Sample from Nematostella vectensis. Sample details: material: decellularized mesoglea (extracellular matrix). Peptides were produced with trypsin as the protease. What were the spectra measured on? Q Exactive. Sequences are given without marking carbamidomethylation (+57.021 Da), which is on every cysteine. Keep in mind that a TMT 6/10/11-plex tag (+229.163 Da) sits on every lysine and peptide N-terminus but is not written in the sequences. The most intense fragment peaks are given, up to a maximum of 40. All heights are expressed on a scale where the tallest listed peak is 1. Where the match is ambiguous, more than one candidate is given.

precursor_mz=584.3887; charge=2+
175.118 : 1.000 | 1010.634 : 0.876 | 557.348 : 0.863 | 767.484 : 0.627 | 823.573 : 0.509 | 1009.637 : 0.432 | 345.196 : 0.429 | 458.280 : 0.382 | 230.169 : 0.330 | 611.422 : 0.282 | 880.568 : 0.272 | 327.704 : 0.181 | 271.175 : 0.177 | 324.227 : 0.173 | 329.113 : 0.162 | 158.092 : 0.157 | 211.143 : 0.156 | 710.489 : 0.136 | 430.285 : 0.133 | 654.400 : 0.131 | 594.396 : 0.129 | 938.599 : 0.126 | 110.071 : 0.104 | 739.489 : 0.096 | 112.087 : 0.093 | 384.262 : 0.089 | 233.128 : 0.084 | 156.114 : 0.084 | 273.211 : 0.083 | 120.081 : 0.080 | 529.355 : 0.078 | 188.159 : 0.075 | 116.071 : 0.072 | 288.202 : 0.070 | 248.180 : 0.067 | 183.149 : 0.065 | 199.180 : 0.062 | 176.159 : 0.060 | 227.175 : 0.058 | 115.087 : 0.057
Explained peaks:
y1	175.118
y2	288.202
y5	611.422
y6	710.489
y7	823.573
b1	345.196
b2	458.280
b3	557.348
b4	654.400
b5	767.484
b6	880.568
y1-NH3	158.092
y2-NH3	271.175
y3-NH3	384.262
y5-NH3	594.396
a2	430.285
a3	529.355
a5	739.489
internal PL-CO	183.149
internal LL-CO	199.180
internal PL	211.143
internal LL	227.175
internal PLL	324.227
R-NH3 immonium	112.087
tag ion	230.169
Top candidate: DIVPLLLR
P(correct): 99%
Mods: only the fixed ones
Explained intensity: 72%
Backbone bonds with an ion: 7 of 7
Order not fixed by the main ion series: none